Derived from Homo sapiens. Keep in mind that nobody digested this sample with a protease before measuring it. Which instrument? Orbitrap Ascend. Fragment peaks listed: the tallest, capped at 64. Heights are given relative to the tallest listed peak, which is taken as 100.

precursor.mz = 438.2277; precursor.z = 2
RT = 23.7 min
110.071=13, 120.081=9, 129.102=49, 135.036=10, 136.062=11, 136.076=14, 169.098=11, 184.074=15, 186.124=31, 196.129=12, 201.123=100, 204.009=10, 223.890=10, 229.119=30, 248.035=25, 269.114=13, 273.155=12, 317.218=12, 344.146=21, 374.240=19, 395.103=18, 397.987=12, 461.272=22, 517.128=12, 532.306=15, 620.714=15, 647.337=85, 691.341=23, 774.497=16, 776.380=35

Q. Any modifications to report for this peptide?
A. None to report.

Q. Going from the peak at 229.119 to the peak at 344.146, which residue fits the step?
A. The step is 115.027; aspartate (D) has residue mass 115.027 and matches it.

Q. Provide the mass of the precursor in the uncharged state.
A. From (m/z − 1.00728) × 2 we get 874.441 Da.

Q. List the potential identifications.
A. VEDASGKGL
ID confidence: firm, 99%
Close rivals: none

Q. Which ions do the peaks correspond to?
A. [(186.124, "int GK"), (201.123, "a2+"), (229.119, "b2+"), (273.155, "int SGK"), (317.218, "y3+"), (344.146, "b3+"), (374.240, "y4+"), (461.272, "y5+"), (532.306, "y6+"), (647.337, "y7+"), (776.380, "y8+")]

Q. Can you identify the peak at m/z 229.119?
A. m/z 229.119: b2+, the first 2 residues (VE), charge 1+.

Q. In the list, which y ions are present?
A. y3, y4, y5, y6, y7 and y8.

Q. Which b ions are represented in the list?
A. b2 and b3.

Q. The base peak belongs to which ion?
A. m/z 201.123 is assigned as a2+, that is, the first 2 residues (VE), charge 1+, minus CO.